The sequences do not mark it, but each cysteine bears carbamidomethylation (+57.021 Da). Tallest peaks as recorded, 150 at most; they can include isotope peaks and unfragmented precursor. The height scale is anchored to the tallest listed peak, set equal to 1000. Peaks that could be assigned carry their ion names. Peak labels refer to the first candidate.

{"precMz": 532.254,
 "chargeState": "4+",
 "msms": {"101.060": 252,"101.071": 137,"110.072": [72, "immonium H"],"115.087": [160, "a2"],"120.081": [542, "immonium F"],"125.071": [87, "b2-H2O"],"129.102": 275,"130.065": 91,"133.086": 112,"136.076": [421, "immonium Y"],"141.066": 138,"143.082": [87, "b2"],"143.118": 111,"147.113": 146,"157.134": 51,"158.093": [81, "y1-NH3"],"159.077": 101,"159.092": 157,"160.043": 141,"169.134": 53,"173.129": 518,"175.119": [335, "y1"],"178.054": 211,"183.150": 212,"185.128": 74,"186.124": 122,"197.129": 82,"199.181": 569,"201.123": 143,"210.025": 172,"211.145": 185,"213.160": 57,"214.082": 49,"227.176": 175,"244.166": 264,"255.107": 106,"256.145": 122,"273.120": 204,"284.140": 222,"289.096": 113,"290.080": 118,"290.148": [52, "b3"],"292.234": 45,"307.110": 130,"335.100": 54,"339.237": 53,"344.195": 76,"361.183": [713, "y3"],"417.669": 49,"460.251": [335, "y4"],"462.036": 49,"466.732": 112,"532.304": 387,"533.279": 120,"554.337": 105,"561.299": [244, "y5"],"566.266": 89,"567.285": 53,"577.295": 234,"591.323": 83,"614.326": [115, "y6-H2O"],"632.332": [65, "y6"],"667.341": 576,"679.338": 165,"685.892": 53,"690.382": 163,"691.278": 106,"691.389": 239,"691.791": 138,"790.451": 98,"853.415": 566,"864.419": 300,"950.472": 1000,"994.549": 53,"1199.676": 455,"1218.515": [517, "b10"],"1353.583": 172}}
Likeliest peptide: AAFFDRDHEEYLATVGER (0.90)
Mods: none | Chemical formula: C94H136N26O31 | Cleavages seen: 8 of 17 | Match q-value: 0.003 | Stretches of unproven order: F4-E10, Y11-L12, G16-E17

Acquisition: Cleaved with trypsin. The instrument used was Orbitrap Fusion. Where isotope peaks gave a fragment's charge, it was converted to its singly charged m/z.